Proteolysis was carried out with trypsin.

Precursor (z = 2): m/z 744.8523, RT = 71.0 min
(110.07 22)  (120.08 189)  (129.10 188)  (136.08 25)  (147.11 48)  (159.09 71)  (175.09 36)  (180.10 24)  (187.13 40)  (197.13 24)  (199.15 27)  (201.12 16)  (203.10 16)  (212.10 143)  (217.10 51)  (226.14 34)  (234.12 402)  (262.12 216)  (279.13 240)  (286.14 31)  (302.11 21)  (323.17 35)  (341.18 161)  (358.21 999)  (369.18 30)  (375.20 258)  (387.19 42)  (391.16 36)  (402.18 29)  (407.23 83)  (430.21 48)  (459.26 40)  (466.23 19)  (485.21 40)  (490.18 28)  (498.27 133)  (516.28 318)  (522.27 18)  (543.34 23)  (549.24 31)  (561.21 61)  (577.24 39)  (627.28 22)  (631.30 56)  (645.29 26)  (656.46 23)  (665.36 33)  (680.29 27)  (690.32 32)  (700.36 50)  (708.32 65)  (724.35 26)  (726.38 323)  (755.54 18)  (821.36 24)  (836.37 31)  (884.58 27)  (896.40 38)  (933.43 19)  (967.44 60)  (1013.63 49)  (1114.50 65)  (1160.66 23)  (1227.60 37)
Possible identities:
* NFLFAGDWMKPY (99%)
PTMs: none | Calculated mass: 1487.6908 Da | Explained intensity: 34% | Cleavages seen: 7 of 11 | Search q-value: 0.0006 | Precursor neutral mass: 1487.690 Da
Peak labels:
ion	m/z
a2	234.12
b3	375.20
y2	279.13
b2	262.12
imm F	120.08
y3	407.23
imm W	159.09
y9	1114.50
y8	967.44
y7	896.40
y10	1227.60
internal-FAGD	391.16
y9-NH3 2+	549.24
y5	724.35
imm Y	136.08
y6-H2O	821.36
b8-H2O	933.43